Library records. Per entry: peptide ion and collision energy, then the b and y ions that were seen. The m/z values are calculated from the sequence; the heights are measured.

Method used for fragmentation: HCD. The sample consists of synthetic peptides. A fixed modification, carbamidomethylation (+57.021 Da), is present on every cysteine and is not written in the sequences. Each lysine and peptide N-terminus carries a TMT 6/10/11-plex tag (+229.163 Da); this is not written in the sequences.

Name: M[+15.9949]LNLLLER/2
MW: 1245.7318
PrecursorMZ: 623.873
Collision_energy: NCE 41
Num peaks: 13
175.119 100 y1
304.162 8 y2
377.206 7 b1
417.246 8 y3
490.290 2 b2
530.330 8 y4
604.333 15 b3
643.414 9 y5
717.417 16 b4
757.457 19 y6
830.501 8 b5
870.541 29 y7
943.585 1 b6

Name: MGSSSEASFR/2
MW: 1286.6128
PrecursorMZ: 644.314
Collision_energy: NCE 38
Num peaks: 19
175.119 100 y1
322.187 6 y2
361.211 27 b1
392.185 8 y7^2+
409.219 8 y3
418.232 12 b2
480.257 46 y4
505.264 11 b3
592.296 17 b4
609.299 4 y5
679.328 17 b5
696.331 6 y6
783.363 7 y7
808.371 58 b6
870.395 7 y8
879.408 31 b7
927.417 38 y9
966.440 22 b8
1113.508 14 b9

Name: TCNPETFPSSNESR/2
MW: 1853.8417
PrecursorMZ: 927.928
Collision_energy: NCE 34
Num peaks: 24
175.119 32 y1
262.151 62 y2
331.218 41 b1
391.194 6 y3
491.249 40 b2
505.237 6 y4
592.269 6 y5
605.291 100 b3
679.301 5 y6
702.344 5 b4
776.353 55 y7
831.387 42 b5
923.422 26 y8
932.435 52 b6
1024.469 34 y9
1079.503 49 b7
1153.512 8 y10
1250.565 78 y11
1263.588 9 b9
1364.608 15 y12
1464.663 3 b11
1524.638 19 y13
1593.705 6 b12
1680.737 5 b13

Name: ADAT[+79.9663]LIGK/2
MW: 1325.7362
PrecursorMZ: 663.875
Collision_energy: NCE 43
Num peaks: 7
301.207 31 b1
376.276 80 y1
416.234 100 b2
433.297 68 y2
487.271 17 b3
546.381 32 y3
659.465 17 y4